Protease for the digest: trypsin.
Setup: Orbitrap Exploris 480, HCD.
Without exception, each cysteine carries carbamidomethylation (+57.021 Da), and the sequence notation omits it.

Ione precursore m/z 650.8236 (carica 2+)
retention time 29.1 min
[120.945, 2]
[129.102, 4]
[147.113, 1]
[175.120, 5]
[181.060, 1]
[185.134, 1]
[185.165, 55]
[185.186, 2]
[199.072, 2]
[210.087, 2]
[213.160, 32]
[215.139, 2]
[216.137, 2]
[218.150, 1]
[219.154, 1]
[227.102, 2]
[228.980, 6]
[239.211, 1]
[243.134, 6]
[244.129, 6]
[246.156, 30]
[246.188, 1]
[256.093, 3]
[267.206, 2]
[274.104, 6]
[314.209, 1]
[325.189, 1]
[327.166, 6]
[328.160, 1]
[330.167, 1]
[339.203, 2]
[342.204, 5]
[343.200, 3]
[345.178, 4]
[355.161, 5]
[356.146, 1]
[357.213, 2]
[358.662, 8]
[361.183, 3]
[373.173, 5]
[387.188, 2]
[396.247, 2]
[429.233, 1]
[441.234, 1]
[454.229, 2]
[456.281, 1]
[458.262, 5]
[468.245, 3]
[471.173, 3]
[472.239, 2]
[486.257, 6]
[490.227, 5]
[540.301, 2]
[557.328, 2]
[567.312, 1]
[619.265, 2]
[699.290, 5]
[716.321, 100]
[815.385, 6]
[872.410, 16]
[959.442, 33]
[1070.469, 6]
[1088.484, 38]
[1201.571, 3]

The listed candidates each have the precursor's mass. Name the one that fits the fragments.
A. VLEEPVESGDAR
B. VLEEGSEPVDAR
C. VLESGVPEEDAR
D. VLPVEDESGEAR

VLESGVPEEDAR, labeled C. b and y ion matches: 8 for A, 9 for B, 16 for C and 5 for D.

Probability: 0.99
Fragment annotation: y1 at 175.120, a2 at 185.165, b2 at 213.160, internal LE-CO at 215.139, internal PE at 227.102, internal LE at 243.134, internal SGV at 244.129, y2 at 246.156, internal ESG-H2O at 256.093, internal ESG at 274.104, a3 at 314.209, internal LES at 330.167, b3 at 342.204, internal PEE at 356.146, y6²⁺ at 358.662, y3 at 361.183, internal ESGV at 373.173, internal LESG at 387.188, b4 at 429.233, a5 at 458.262, b5-H2O at 468.245, internal PEED at 471.173, b5 at 486.257, y4 at 490.227, b6-H2O at 567.312, y5 at 619.265, y6-NH3 at 699.290, y6 at 716.321, y7 at 815.385, y8 at 872.410, y9 at 959.442, y10-H2O at 1070.469, y10 at 1088.484, y11 at 1201.571